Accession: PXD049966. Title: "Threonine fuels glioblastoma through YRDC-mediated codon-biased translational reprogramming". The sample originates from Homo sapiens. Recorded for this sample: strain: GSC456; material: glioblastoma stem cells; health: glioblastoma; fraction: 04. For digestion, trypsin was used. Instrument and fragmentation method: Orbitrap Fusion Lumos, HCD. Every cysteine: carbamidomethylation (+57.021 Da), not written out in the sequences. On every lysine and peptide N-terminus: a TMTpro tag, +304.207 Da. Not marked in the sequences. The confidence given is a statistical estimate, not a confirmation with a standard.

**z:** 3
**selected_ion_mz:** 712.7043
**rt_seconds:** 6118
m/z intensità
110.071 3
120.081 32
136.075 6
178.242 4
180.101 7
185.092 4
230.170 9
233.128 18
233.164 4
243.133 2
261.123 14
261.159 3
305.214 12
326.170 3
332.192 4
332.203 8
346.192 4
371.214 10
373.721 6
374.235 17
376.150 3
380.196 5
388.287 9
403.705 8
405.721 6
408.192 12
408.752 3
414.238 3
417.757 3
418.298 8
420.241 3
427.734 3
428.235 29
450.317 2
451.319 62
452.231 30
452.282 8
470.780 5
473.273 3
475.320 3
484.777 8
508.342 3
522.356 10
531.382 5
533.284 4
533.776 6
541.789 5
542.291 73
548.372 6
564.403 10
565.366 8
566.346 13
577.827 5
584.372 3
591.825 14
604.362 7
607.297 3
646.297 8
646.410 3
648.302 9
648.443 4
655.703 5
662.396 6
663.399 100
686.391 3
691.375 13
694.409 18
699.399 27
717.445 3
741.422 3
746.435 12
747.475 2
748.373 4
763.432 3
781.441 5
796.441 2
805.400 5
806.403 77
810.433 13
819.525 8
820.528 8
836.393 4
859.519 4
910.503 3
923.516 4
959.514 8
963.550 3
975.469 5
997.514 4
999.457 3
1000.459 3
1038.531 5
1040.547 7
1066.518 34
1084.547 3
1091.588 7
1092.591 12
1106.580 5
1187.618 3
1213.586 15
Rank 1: CP(+15.99)LDPYFIM(+15.99)PDK
Match confidence: favoured, 75%
Next best: nothing close
Explained peaks: 120.081 -> imm F; 136.075 -> imm Y; 305.214 -> cleaved tag; 326.170 -> int. LDP; 332.203 -> y3 2+; 373.721 -> y4-CH4SO 2+; 376.150 -> int. DPY; 405.721 -> y4 2+; 408.192 -> int. PYF; 451.319 -> y1; 566.346 -> y2; 663.399 -> y3; 691.375 -> b3; 746.435 -> y4-CH4SO; 806.403 -> b4; 810.433 -> y4; 859.519 -> y5-CH4SO; 923.516 -> y5; 1038.531 -> a6; 1066.518 -> b6; 1213.586 -> b7